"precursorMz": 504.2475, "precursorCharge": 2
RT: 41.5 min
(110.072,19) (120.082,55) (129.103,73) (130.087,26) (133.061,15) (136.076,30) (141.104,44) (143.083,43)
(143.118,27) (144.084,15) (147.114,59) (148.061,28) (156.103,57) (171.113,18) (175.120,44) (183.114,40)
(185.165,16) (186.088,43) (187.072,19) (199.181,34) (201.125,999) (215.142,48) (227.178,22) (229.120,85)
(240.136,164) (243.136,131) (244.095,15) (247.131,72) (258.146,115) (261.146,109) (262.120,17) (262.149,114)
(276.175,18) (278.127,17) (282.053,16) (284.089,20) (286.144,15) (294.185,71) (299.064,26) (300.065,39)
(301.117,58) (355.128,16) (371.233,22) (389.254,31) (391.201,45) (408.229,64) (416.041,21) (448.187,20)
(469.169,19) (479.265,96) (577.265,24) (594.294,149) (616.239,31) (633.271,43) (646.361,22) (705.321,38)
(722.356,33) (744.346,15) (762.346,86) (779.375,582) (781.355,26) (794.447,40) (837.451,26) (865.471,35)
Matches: {"DIGQDANFK": 0.99}
Modifications: none; Elemental formula: C43H66N12O16; Calculated monoisotopic mass: 1006.4720 Da; Precursor mass error: +8.4 ppm; Matched intensity: 69%; Backbone bonds with an ion: 7 of 8; Observed mass: 1006.480 Da
Ions assigned:
(110.072,19) [unknown] (120.082,55) [immonium F] (129.103,73) [y1-H2O] (130.087,26) [y1-NH3] (133.061,15) [unknown] (136.076,30) [unknown] (141.104,44) [unknown] (143.083,43) [unknown]
(143.118,27) [internal IG-CO] (144.084,15) [unknown] (147.114,59) [y1] (148.061,28) [unknown] (156.103,57) [unknown] (171.113,18) [internal IG] (175.120,44) [unknown] (183.114,40) [unknown]
(185.165,16) [unknown] (186.088,43) [internal GQ] (187.072,19) [internal DA] (199.181,34) [unknown] (201.125,999) [a2] (215.142,48) [unknown] (227.178,22) [unknown] (229.120,85) [b2]
(240.136,164) [y4^2] (243.136,131) [unknown] (244.095,15) [internal QD] (247.131,72) [unknown] (258.146,115) [a3] (261.146,109) [unknown] (262.120,17) [internal NF] (262.149,114) [unknown]
(276.175,18) [y2-H2O] (278.127,17) [unknown] (282.053,16) [unknown] (284.089,20) [unknown] (286.144,15) [b3] (294.185,71) [y2] (299.064,26) [unknown] (300.065,39) [unknown]
(301.117,58) [internal GQD] (355.128,16) [unknown] (371.233,22) [unknown] (389.254,31) [unknown] (391.201,45) [y3-NH3] (408.229,64) [y3] (416.041,21) [unknown] (448.187,20) [internal DANF]
(469.169,19) [unknown] (479.265,96) [y4] (577.265,24) [y5-NH3] (594.294,149) [y5] (616.239,31) [unknown] (633.271,43) [unknown] (646.361,22) [unknown] (705.321,38) [y6-NH3]
(722.356,33) [y6] (744.346,15) [unknown] (762.346,86) [y7-NH3] (779.375,582) [y7] (781.355,26) [unknown] (794.447,40) [unknown] (837.451,26) [unknown] (865.471,35) [unknown]

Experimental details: Digestion enzyme: trypsin. Mass spectrometer: Orbitrap Fusion Lumos. Fragmentation method: HCD.